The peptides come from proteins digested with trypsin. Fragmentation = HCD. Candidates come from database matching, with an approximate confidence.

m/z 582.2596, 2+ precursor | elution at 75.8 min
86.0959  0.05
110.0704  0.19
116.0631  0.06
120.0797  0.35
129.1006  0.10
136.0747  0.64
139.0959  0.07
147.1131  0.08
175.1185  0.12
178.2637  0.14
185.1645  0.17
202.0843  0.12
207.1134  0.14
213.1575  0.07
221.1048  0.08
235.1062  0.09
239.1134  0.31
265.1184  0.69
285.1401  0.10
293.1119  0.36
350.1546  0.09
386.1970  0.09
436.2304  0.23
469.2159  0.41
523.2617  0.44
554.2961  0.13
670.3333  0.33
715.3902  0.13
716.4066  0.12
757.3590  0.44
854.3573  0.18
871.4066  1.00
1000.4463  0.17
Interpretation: YENSFSGFGR
Probability: 0.99
Modified residues: none
Formula: C52H70N14O17
Precursor error: +0.3 ppm
Explained intensity: 65%
Backbone bonds with an ion: 7 of 9
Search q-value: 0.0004
Peak labels: y8 at 871.4066, a2 at 265.1184, Y immonium at 136.0747, y7 at 757.3590, y5 at 523.2617, b2 at 293.1119, F immonium at 120.0797, y6 at 670.3333, y4 at 436.2304, y9 at 1000.4463, int(SF-CO) at 207.1134, y1 at 175.1185, int(SF) at 235.1062